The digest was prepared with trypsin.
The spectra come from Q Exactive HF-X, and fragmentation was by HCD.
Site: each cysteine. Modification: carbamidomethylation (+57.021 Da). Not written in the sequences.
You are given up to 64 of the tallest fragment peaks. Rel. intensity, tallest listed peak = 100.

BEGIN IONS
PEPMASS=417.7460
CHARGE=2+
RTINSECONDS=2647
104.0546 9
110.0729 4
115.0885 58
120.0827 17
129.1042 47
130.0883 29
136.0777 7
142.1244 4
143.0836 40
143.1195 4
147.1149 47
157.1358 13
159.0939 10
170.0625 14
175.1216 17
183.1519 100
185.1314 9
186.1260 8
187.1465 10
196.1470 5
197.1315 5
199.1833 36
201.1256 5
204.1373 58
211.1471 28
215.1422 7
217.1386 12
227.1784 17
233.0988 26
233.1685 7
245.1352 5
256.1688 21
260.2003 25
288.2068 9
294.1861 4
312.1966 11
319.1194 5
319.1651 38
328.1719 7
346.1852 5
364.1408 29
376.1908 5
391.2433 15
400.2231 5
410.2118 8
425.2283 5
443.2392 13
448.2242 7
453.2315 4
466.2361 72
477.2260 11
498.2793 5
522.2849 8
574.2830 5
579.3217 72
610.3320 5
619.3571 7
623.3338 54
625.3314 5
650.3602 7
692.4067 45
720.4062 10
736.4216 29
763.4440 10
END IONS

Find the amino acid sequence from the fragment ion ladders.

The precursor ion at m/z 417.7460 carries charge 2+, so its neutral mass is 833.477 Da.

For the y series, read from the C-terminus and start from water plus a proton (19.018):
y1 147.1149: +128.0971 = K
y2 204.1373: +57.0224 = G
y3 319.1651: +115.0278 = D
y4 466.2361: +147.0710 = F
y5 579.3217: +113.0856 = L/I
y6 692.4067: +113.0850 = L/I
y7 763.4440: +71.0373 = A
Gap between the last y ion and the whole peptide (MH+): 71.04 = A

Starting from a proton (1.007), the b series reads from the N-terminus:
b2 143.0836: +142.0763 = a mass that would fit A + A
b3 256.1688: +113.0852 = L/I

The peptide in the match is AALLFDGK, at 833.465 Da by calculation. Telling L from I takes more than these masses.

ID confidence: secure
Ion assignments:
115.0885	a2+
120.0827	immonium F
129.1042	y1-H2O+
130.0883	y1-NH3+
143.0836	b2+
147.1149	y1+
157.1358	int. AL-CO
185.1314	int. AL
186.1260	y2-H2O+
199.1833	int. LL-CO
204.1373	y2+
227.1784	int. LL
256.1688	b3+
319.1651	y3+
376.1908	int. LFD
448.2242	y4-H2O+
466.2361	y4+
579.3217	y5+
692.4067	y6+
763.4440	y7+